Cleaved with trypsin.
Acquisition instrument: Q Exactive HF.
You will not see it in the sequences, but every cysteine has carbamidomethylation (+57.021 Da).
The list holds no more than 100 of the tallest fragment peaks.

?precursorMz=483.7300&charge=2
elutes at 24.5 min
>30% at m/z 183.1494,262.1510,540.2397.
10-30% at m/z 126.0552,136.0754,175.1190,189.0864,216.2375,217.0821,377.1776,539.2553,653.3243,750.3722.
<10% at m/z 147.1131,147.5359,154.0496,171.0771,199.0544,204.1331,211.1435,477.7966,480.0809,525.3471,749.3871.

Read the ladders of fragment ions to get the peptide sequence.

The neutral mass is 965.445 Da for the 2+ precursor at m/z 483.7300.

y-ion series, C-terminus onward, starting at 19.018 (water plus a proton):
y1 175.1190: +156.1012 = R
y2 262.1510: +87.0320 = S
y3 377.1776: +115.0266 = tentatively D
y4 540.2397: +163.0621 = Y
y5 653.3243: +113.0846 = L/I
y6 750.3722: +97.0479 = P
Intact peptide (MH+) less the final y ion: 216.08 = possibly D + T, or E + S

Partial sequence: [216.08]PLY[115.0266]SR. I and L are not distinguished.

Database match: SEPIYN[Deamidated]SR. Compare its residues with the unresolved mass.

SE accounts for the 216.08 gap (calc. 216.075).
N[Deamidated] accounts for the 115.0266 gap (calc. 115.027).
Its calculated mass is 965.445 Da, and the precursor gives 965.445.

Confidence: almost certain, 99%
Peak identities: {"175.1190": "y1", "262.1510": "y2", "377.1776": "y3", "540.2397": "y4", "653.3243": "y5", "750.3722": "y6", "217.0821": "b2", "189.0864": "a2", "183.1494": "internal PI-CO", "211.1435": "internal PI", "136.0754": "Imm-Y"}